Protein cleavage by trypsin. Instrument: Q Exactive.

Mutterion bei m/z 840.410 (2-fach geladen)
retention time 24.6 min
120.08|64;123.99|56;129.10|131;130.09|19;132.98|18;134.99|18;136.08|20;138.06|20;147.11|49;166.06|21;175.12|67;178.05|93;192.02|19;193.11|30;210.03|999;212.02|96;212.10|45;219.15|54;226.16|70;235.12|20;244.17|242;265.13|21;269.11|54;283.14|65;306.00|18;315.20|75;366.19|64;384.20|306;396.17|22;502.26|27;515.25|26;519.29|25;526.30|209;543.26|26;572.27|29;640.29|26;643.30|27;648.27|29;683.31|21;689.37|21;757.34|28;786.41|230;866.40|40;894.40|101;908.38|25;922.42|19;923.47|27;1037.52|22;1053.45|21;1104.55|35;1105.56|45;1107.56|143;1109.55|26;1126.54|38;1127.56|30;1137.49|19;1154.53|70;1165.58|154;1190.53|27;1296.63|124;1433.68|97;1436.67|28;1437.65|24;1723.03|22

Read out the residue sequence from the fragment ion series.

The precursor at m/z 840.410, charge 2+, has a neutral mass of 1678.805 Da.

y series, C-terminal residue first, counted from water plus a proton (19.018):
y1 147.11: +128.09 = K
y2 244.17: +97.06 = P
y3 315.20: +71.03 = A
y5 526.30: +211.10 = possibly N + P
y6 689.37: +163.07 = Y
y7 786.41: +97.04 = P
y8 923.47: +137.06 = H
y9 1037.52: +114.05 = N
y ion 1165.58: +128.06 = possibly Q, or A + G
y ion 1296.63: +131.05 = M
y ion 1433.68: +137.05 = H
What is left from the last y ion to MH+: 246.13 = possibly F + V

b series, reading in from the N-terminus, initial value a proton (1.007):
b ion 384.20: +383.19 = a stretch that the mass alone does not identify
b ion 515.25: +131.05 = M
b ion 572.27: +57.02 = G
b ion 643.30: +71.03 = A
b ion 757.34: +114.04 = N
b ion 894.40: +137.06 = H
b ion 1154.53: +260.13 = possibly L/I + M(+15.99), or P + Y
b ion 1436.67: +282.14 = a stretch that the mass alone does not identify
Whole peptide (MH+, less water) minus the last b ion: 225.13 = possibly K + P

What the steps support is {246.13}HMGANHPY{211.10}APK; they leave the rest open.

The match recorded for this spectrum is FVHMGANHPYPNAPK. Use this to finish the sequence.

- FV: calculated 246.137, observed 246.13
- PN: calculated 211.096, observed 211.10
The whole peptide comes to 1678.804 Da, against 1678.805 measured.

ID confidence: 99%
Marked peaks:
147.11 y1
244.17 y2
315.20 y3
526.30 y5
689.37 y6
786.41 y7
923.47 y8
1037.52 y9
1165.58 y11
1296.63 y12
1433.68 y13
384.20 b3
515.25 b4
572.27 b5
643.30 b6
757.34 b7
894.40 b8
1154.53 b10
683.31 b12^2
1436.67 b13
129.10 y1-18
130.09 y1-17
226.16 y2-18
366.19 b3-18
1137.49 b10-17
219.15 a2
212.10 PN internal
235.12 HP internal
269.11 HM internal
283.14 PNA internal
543.26 PYPNA internal
120.08 imm. F
136.08 imm. Y